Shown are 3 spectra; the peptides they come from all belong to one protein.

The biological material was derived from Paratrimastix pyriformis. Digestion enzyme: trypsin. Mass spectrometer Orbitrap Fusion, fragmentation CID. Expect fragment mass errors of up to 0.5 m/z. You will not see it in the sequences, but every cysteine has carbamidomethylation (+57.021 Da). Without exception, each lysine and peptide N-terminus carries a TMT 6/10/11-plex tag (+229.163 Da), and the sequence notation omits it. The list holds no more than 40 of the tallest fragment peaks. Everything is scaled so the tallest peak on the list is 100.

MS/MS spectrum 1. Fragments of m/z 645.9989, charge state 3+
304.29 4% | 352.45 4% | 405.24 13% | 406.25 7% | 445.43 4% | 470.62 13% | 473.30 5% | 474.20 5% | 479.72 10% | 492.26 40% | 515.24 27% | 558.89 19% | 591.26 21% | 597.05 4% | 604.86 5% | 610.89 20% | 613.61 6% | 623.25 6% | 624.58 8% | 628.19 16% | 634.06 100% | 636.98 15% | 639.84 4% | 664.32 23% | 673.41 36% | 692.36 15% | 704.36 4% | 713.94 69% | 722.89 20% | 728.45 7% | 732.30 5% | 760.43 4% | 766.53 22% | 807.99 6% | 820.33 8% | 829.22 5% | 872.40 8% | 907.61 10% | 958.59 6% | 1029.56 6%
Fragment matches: 713.94 is b11-H2O++; 492.26 is y4; 673.41 is b10++; 515.24 is b7++; 664.32 is b10-H2O++; 766.53 is b12++; 591.26 is y5; 722.89 is b11++; 558.89 is b8++; 692.36 is y6; 405.24 is y3; 907.61 is y8; 820.33 is y7; 728.45 is b4; 958.59 is b6; 1029.56 is b7; 807.99 is b13-H2O++; 604.86 is y11++; 445.43 is y8-H2O++; 304.29 is y2
ID: QQLETEASQTVSTER
Conf.: 0.99

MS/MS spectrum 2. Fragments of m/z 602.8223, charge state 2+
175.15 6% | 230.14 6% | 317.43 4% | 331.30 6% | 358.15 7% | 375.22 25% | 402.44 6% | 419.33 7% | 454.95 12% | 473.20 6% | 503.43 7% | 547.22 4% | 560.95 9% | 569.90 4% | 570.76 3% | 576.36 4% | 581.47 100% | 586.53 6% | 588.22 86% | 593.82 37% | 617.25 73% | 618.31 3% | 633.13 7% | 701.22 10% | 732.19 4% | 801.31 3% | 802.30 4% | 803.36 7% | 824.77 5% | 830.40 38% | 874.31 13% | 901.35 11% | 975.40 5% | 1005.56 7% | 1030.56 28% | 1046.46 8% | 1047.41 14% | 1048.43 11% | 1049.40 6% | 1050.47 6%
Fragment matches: 588.22 is b4; 617.25 is y5; 830.40 is b6; 593.82 is parent-H2O++; 1030.56 is b8; 375.22 is y3; 874.31 is y8; 901.35 is b7; 701.22 is b5; 803.36 is y7; 331.30 is b1; 175.15 is y1; 473.20 is b3; 802.30 is a6; 732.19 is y6; 618.31 is y5 isotope
ID: TAADLEAER
Conf.: 0.99

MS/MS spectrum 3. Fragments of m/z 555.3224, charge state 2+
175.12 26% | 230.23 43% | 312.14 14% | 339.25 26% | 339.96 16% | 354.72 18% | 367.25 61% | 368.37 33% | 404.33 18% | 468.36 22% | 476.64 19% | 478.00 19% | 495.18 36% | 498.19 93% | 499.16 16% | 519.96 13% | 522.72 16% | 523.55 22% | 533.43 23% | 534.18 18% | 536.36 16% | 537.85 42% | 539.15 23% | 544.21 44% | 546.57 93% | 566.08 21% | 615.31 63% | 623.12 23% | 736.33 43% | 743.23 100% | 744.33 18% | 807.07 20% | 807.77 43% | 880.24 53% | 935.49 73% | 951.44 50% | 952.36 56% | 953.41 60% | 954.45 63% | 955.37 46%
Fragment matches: 743.23 is y7; 546.57 is parent-H2O++; 935.49 is b7; 615.31 is y6; 367.25 is b1; 544.21 is y5; 736.33 is b5; 495.18 is b2; 175.12 is y1; 339.25 is a1; 623.12 is b4; 468.36 is b7++; 566.08 is b3; 478.00 is b2-NH3; 744.33 is y7 isotope; 404.33 is b6++; 312.14 is b4++
ID: HQAGLAQR
Conf.: 0.99

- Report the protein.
  Flagella associated protein (PAPYR_3879, A0ABQ8ULT4).

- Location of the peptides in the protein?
  HQAGLAQR (425-432), QQLETEASQTVSTER (434-448), TAADLEAER (839-847).

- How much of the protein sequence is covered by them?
  They cover 32 of 973 residues (3%).